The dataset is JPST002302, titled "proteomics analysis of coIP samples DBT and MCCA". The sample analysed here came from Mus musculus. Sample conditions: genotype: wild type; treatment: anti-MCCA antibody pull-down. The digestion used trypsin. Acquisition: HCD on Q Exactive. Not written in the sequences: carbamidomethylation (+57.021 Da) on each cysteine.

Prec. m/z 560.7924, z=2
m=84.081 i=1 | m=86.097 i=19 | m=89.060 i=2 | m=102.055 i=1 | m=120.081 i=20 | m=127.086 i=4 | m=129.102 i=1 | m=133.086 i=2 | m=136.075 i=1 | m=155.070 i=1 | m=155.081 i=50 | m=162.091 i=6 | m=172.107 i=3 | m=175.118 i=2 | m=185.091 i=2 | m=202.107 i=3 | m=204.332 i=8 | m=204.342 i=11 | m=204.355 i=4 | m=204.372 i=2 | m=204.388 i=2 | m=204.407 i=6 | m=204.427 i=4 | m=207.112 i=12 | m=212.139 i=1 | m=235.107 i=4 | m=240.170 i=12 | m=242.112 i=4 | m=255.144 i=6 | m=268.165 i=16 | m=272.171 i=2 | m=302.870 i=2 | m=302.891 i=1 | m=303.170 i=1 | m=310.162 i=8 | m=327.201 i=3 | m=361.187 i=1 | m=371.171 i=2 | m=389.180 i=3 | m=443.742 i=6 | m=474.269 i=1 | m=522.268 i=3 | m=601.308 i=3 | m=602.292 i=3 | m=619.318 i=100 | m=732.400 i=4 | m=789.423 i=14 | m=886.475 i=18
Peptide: FSPGIPSYPR
Probability: 0.99
Alternatives: none found
Modified residues: none
Error: -0.9 ppm
Share of listed intensity explained: 80%
Bonds covered: 7 of 9
From protein: Coenzyme Q-binding protein COQ10 homolog B, mitochondrial (Coq10a, E9Q3H6)
Precursor neutral mass: 1119.570 Da
Fragment annotation:
- immonium L/I, 86.097
- immonium F, 120.081
- int. PG-CO, 127.086
- immonium Y, 136.075
- int. PG, 155.081
- y1, 175.118
- int. SP, 185.091
- a2, 207.112
- b2, 235.107
- int. SPG, 242.112
- y2-NH3, 255.144
- int. PGI, 268.165
- y2, 272.171
- y5²⁺, 310.162
- a4, 361.187
- b4-H2O, 371.171
- b4, 389.180
- y8²⁺, 443.742
- y4, 522.268
- y5-H2O, 601.308
- y5-NH3, 602.292
- y5, 619.318
- y6, 732.400
- y7, 789.423
- y8, 886.475